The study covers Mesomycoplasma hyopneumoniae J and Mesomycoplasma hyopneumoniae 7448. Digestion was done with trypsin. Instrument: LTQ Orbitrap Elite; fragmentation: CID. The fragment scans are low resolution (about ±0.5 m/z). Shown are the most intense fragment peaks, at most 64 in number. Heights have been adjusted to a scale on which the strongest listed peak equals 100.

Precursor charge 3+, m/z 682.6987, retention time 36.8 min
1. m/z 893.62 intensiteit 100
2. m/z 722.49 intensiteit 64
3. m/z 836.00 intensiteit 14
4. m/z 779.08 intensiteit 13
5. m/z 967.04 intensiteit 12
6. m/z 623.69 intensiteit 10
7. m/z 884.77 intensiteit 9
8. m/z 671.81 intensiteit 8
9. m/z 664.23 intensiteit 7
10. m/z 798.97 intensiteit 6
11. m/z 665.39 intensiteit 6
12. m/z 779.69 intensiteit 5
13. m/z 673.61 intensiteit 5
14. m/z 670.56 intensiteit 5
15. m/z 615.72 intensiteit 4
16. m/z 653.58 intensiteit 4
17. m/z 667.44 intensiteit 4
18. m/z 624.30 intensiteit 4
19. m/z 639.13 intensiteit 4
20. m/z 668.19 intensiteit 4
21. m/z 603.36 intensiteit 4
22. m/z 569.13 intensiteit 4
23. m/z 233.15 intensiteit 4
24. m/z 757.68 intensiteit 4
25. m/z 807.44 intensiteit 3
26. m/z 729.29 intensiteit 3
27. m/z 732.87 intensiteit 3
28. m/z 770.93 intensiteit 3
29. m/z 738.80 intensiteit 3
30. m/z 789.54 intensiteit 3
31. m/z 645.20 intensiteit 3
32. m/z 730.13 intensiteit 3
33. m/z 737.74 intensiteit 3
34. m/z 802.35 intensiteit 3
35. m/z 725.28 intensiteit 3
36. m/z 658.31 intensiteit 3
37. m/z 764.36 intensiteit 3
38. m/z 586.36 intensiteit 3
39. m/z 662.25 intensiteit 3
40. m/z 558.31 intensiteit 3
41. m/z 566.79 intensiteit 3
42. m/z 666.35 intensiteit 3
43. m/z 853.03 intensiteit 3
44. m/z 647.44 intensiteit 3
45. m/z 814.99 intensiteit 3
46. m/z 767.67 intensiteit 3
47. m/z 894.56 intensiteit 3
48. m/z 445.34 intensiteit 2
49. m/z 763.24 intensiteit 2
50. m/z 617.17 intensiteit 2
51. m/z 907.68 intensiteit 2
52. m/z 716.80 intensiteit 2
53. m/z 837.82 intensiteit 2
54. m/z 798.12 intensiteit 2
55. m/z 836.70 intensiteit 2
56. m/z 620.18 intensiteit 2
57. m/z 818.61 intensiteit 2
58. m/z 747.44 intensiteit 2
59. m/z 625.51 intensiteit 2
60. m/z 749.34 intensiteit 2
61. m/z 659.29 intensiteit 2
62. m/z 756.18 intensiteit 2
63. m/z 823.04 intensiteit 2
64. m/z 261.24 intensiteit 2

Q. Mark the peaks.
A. 722.49 (y13^2) | 779.08 (y14^2 +L) | 836.00 (y15^2 +N) | 893.62 (y16^2 +D) | 967.04 (y17^2 +F) | 261.24 (b2 +LF) | 603.36 (b5 +DNL) | 623.69 (b11^2) | 233.15 (a2)

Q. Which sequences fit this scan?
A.
- LFDNLPLSEESSQGLRLK 99%

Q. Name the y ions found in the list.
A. y13, y14, y15, y16 and y17.

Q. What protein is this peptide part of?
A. Putative p76 membrane protein (MHJ_0494, Q4A9J1, Mesomycoplasma hyopneumoniae), residues 1124 to 1141.

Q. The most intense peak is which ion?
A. Peak at m/z 893.62, assigned y16^2: the last 16 residues (DNLPLSEESSQGLRLK), charge 2+.